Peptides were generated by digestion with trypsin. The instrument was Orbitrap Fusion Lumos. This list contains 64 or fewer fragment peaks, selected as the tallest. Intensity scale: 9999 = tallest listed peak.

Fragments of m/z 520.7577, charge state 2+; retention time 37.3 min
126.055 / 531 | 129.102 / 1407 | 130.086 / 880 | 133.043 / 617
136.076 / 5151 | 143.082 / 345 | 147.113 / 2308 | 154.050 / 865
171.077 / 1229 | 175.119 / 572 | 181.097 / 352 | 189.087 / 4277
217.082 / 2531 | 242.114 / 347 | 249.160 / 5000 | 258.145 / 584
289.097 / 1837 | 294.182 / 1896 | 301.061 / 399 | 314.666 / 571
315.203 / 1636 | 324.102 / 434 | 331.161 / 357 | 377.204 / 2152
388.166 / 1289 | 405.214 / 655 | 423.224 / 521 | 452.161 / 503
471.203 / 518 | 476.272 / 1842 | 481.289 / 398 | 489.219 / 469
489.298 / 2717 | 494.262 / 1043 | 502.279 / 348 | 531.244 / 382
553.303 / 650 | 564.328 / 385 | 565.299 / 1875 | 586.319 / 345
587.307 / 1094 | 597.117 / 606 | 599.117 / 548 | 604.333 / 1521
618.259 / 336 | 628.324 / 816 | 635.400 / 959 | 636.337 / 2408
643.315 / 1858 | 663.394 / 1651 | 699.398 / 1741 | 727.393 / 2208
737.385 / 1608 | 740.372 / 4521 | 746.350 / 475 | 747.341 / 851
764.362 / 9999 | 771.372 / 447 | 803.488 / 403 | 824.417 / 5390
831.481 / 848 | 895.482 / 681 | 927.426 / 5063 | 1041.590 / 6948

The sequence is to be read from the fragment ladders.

For the precursor at m/z 520.7577 in charge state 2+, the neutral mass is 1039.501 Da.

y series (read from the C-terminus; start 19.018, water plus a proton):
y1 147.113: +128.095 = K
y3 377.204: +230.091 = perhaps E + T, or M + V (order unknown)
y4 476.272: +99.068 = V
y5 604.333: +128.061 = Q
y6 764.362: +160.029 = C(+57.02)
y7 927.426: +163.064 = Y
From the final y ion to the whole peptide (MH+): 113.08 = L/I

Together the steps give LYC(+57.02)QV<230.091>K, with each open stretch written as its mass. Mass does not tell L from I, so L stands for either.

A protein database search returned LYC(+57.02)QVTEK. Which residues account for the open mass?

Gap 230.091 -> TE (230.090)
Its calculated mass is 1039.501 Da, and the precursor gives 1039.501.

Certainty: 99%
Assignments: y6 at 764.36 | immonium Y at 136.08 | y7 at 927.43 | a2 at 249.16 | y1 at 147.11 | y3 at 377.20 | y4 at 476.27 | y5 at 604.33 | y1-H2O at 129.10 | internal C(+57.02)QV at 388.17 | y5-NH3 at 587.31 | y1-NH3 at 130.09 | immonium C(cam) at 133.04 | y2-H2O at 258.15 | internal YC(+57.02)Q at 452.16 | y6-H2O at 746.35 | y5-H2O at 586.32
Further peaks fit a co-eluting peptide: SESTAAAEFK, 2+, precursor 520.75. Ions: b2 at 217.08 | y2 at 294.18 | y3 at 423.22 | y4 at 494.26 | y5 at 565.30 | y6 at 636.34 | y7 at 737.39 | y8 at 824.42